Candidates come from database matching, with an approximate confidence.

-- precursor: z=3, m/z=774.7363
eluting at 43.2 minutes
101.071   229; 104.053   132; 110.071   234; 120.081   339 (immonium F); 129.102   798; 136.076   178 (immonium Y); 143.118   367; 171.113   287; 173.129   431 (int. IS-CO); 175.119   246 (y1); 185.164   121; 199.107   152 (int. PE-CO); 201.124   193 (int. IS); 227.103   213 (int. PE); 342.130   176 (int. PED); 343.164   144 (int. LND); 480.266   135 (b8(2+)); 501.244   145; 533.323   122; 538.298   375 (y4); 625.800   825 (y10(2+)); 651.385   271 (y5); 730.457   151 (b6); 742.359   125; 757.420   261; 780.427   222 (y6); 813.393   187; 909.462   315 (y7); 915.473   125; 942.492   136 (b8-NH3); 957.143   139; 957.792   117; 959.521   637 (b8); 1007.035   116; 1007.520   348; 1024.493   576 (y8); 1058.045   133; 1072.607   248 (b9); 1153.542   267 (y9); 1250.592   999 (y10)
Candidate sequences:
- FKIDLLNDIPEDEEISLYR (98%)
Mods: none
Molecular formula: C105H164N24O35
Theoretical neutral mass: 2321.1791 Da
Intensity explained: 64%
Observed mass: 2321.187 Da
Order not fixed by the main ion series: F1-L6, N7-D8, S16-Y18

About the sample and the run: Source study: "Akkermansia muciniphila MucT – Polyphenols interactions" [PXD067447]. This sample is of Akkermansia muciniphila ATCC BAA-835 origin. Proteins were proteolysed with trypsin. Instrument: Orbitrap Exploris 480; fragmentation: HCD.